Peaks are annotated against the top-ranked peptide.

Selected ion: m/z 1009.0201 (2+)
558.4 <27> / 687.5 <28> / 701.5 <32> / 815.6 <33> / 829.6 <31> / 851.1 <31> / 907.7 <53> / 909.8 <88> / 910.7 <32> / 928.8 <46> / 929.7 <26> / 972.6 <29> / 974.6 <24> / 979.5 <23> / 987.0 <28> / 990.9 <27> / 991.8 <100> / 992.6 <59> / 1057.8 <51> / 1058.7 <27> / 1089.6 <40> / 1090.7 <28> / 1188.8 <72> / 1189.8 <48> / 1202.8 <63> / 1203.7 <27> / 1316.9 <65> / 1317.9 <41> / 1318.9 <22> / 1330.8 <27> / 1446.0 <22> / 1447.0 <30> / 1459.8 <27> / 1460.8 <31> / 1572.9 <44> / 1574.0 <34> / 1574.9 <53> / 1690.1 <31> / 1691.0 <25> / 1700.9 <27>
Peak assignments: none
Interpretation: no confident match
Neutral mass: 2016.026 Da

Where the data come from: In terms of species, the sample is from Homo sapiens. 100 µg protein extract separated on 10% SDS-PAGE; each lane cut into 22 bands, in-gel trypsin digestion; label-free LC-MS/MS on LTQ or LTQ Orbitrap Velos. Conditions of this sample: material: carotid atherosclerotic plaque tissue; clinical group: carotid atherosclerosis; method: SDS-PAGE in-gel tryptic digest, label-free LC-MS/MS; fraction: gel band 14. Enzyme used for proteolysis: trypsin. The method of fragmentation was CID. Fragment masses are of low resolution, good to about 0.5 m/z.